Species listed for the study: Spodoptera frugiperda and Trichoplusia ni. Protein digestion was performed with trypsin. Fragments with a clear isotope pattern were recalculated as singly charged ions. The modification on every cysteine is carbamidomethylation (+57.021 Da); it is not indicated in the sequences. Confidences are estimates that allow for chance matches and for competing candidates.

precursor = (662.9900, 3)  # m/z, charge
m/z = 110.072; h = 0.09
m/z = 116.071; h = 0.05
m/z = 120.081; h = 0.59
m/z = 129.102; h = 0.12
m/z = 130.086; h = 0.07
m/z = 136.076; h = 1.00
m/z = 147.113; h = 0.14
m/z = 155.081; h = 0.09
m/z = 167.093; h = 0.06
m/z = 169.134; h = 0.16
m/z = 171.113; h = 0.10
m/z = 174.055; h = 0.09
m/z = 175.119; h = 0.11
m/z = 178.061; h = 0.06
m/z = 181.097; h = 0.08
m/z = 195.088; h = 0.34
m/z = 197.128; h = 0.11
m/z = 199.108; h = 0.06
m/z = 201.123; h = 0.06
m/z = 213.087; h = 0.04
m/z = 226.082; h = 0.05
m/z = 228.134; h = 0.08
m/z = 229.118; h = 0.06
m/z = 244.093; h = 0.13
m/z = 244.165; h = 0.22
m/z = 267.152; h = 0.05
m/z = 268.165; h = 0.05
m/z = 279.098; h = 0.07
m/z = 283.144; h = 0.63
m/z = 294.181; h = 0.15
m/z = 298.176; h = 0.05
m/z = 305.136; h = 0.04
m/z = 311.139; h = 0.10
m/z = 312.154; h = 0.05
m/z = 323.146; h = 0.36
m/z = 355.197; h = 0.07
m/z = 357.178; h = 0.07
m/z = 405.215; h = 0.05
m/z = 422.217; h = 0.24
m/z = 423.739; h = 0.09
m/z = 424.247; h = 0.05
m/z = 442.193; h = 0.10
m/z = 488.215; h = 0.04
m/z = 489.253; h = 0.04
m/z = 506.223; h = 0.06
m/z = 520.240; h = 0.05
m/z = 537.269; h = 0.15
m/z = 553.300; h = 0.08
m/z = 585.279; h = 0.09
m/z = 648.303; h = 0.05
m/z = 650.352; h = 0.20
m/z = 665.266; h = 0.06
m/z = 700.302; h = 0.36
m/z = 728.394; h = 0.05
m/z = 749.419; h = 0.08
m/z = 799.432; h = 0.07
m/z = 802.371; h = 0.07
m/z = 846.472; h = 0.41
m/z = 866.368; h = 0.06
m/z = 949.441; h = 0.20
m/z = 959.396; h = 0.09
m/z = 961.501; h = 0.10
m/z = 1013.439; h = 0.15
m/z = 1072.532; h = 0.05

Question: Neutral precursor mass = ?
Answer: (m/z − 1.00728) × 3 = 1985.948 Da.

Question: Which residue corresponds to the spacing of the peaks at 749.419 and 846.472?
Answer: The step is 97.053; proline (P) has residue mass 97.053 and matches it.

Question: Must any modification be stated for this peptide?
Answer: No, there is none to report.

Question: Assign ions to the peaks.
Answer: 147.11 (y_1 +K), 294.18 (y_2 +F), 537.27 (y_4 +NE), 650.35 (y_5 +L), 749.42 (y_6 +V), 846.47 (y_7 +P), 423.74 (y_7^2), 961.50 (y_8 +D), 195.09 (b_2 +GH), 323.15 (b_3 +Q), 422.22 (b_4 +V), 585.28 (b_5 +Y), 700.30 (b_6 +D), 129.10 (y_1-H2O), 130.09 (y_1-NH3), 405.22 (y_3-H2O), 520.24 (y_4-NH3), 1072.53 (y_9-NH3), 305.14 (b_3-H2O), 167.09 (a_2), 169.13 (int. PV-CO), 171.11 (int. PT-CO), 181.10 (int. PT-H2O), 197.13 (int. PV), 199.11 (int. PT), 213.09 (int. DP), 228.13 (int. QV), 244.09 (int. QD), 279.10 (int. YD), 312.15 (int. DPV), 357.18 (int. LNE), 442.19 (int. DPTQ), 506.22 (int. QVYD), 553.30 (int. PVLNE), 110.07 (H immonium), 120.08 (F immonium), 136.08 (Y immonium)

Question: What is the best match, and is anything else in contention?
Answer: GHQVYDPTQDPVLNEFK
Confidence: 99%
Lower-ranked matches: none